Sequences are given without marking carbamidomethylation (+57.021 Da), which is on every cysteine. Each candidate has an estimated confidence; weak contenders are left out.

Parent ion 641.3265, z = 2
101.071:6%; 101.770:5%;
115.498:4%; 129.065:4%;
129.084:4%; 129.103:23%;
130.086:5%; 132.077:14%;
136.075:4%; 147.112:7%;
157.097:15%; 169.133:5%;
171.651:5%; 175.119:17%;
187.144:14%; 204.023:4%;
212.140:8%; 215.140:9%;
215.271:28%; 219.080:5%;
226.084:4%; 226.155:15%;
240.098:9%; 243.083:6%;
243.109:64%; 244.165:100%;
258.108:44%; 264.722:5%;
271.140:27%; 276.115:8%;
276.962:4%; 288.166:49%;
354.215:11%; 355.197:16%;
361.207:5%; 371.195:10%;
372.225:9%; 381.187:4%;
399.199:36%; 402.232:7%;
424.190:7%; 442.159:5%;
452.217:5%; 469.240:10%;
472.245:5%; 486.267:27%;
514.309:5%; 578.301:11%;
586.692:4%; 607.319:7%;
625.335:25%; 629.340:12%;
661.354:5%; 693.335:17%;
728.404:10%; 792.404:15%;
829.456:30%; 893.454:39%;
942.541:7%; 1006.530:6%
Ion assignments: imm. Q (101.07), y1 (175.12), b3-H2O (258.11), b3 (276.12), b4-H2O (371.20), b5-H2O (472.25), y4-CH4SO (514.31), y4 (578.30), y5-CH4SO (629.34), y5 (693.34), y6-CH4SO (728.40), y6 (792.40), y7-CH4SO (829.46), y7 (893.45), y8-CH4SO (942.54), y8 (1006.53)
Peptide candidates:
  SSTITVDQM[+15.9949]KR | confident, 99%
PTMs: oxidation on M9 | Theoretical neutral mass: 1280.6395 Da | Intensity explained: 28% | Cleavages seen: 6 of 10 | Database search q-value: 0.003 | From protein: Programmed cell death protein 4 (PDCD4, Q53EL6) | Residues: 393-403 | Precursor neutral mass: 1280.638 Da | Stretches of unproven order: S1-T3, Q8-K10

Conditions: This one is from Homo sapiens. Sample conditions: material: activated CD4+ T cells; clinical group: healthy; extract: anti-V5 immunoprecipitation, in-gel tryptic digest. The enzyme used for digestion was trypsin. Fragmentation by HCD; spectra measured on Q Exactive HF.